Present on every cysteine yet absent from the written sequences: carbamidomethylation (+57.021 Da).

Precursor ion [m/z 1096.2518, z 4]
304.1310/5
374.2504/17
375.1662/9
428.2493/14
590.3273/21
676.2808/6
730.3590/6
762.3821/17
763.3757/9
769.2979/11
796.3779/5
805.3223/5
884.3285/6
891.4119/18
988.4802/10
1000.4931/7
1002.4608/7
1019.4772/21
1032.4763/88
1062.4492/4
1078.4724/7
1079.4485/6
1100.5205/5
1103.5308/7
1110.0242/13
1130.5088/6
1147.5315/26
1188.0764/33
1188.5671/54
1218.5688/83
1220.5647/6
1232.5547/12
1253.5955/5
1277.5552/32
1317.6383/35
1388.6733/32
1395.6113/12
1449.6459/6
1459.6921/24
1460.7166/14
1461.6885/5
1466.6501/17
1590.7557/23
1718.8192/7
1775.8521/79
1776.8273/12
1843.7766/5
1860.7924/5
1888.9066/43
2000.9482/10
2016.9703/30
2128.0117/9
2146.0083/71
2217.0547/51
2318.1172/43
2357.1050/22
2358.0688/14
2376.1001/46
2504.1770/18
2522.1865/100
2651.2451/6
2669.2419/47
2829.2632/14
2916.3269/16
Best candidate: GLKEPYNWDEYASCFFGTAEQLGQMAAVAQQEGDTDKAR - high, 99%
Chemical formula: C190H281N51O65S2; Precursor mass error: +2.0 ppm; Intensity explained: 75%; Backbone bonds with an ion: 28 of 38; From protein: Uncharacterized protein (SMACR_07629, A0A8S8ZY39); Taxon: Sordaria macrospora; Order taken from the database: G1-E4, P5-W8, G33-D34, T35-D36, K37-R39
Peak identities:
374.2504  y3
375.1662  internal PYN
428.2493  b4
590.3273  y5
730.3590  y14++
762.3821  y7
891.4119  y8
988.4802  b8
1000.4931  y19-NH3++
1002.4608  y9-NH3
1019.4772  y9
1100.5205  y21-NH3++
1103.5308  b9
1130.5088  y10-NH3
1147.5315  y10
1188.0764  y23++
1218.5688  y11
1232.5547  b10
1317.6383  y12
1388.6733  y13
1395.6113  b11
1449.6459  b12-NH3
1459.6921  y14
1466.6501  b12
1590.7557  y15
1718.8192  y16
1775.8521  y17
1843.7766  b15-NH3
1860.7924  b15
1888.9066  y18
2016.9703  y19
2128.0117  y20-H2O
2146.0083  y20
2217.0547  y21
2318.1172  y22
2357.1050  y23-H2O
2358.0688  y23-NH3
2504.1770  y24-H2O
2522.1865  y24
2651.2451  y25-H2O
2669.2419  y25
2829.2632  y26
2916.3269  y27

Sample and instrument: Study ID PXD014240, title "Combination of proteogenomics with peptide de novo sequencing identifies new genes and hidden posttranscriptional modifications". Sample origin: Sordaria macrospora. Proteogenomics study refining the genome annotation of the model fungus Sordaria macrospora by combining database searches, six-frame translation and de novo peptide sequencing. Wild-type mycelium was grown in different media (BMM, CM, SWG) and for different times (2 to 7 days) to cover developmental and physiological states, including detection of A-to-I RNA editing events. Recorded for this sample: strain: R19027 (wild type); genotype: wild type; genome: PRJNA391581; material: mycelium; time: 7 days; medium: BMM liquid medium; method: trypsin digestion, pH 8. Digested with trypsin.